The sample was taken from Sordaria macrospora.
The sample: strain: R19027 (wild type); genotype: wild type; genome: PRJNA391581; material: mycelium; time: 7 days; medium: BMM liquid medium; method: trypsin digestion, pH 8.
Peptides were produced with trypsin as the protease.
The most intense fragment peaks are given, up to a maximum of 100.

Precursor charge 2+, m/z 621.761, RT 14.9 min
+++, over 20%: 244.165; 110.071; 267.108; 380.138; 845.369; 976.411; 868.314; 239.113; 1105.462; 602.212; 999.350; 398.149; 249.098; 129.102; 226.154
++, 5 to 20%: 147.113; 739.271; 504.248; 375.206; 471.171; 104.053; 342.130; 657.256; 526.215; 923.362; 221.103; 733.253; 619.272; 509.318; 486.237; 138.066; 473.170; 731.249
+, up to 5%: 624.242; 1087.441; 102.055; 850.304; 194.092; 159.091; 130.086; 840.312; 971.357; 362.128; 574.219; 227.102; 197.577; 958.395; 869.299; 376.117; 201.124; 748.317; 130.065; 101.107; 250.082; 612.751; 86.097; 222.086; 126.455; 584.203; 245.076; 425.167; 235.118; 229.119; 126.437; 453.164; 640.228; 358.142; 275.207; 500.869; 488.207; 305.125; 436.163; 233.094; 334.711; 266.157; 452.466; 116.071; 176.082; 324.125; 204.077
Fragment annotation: 147.113 is y1, 244.165 is y2, 375.206 is y3, 504.248 is y4, 619.272 is y5, 748.317 is y6, 845.369 is y7, 976.411 is y8, 1105.462 is y9, 267.108 is b2, 398.149 is b3, 624.242 is b5, 739.271 is b6, 868.314 is b7, 999.350 is b8, 129.102 is y1-H2O, 130.086 is y1-NH3, 226.154 is y2-H2O, 486.237 is y4-H2O, 958.395 is y8-H2O, 1087.441 is y9-H2O, 249.098 is b2-H2O, 380.138 is b3-H2O, 850.304 is b7-H2O, 239.113 is a2, 971.357 is a8, 612.751 is prec-H2O++, 227.102 is PE internal, 245.076 is ED internal, 342.130 is PED internal, 358.142 is EMP internal, 376.117 is DEM internal, 471.171 is PEDE internal, 473.170 is MPED internal, 602.212 is PEDEM internal, 101.107 is immonium K, 102.055 is immonium E, 104.053 is immonium M, 110.071 is immonium H
Proposed sequence: HEMPEDEMPK, 99%
Mods: none
Molecular formula: C51H79N13O19S2
Bonds covered: 9 of 9
Source protein: Glutamate decarboxylase (SMACR_12755, A0A8S8ZNC3)
Location: 56-65
Taxon: Sordaria macrospora
Observed mass: 1241.507 Da
Order taken from the database: none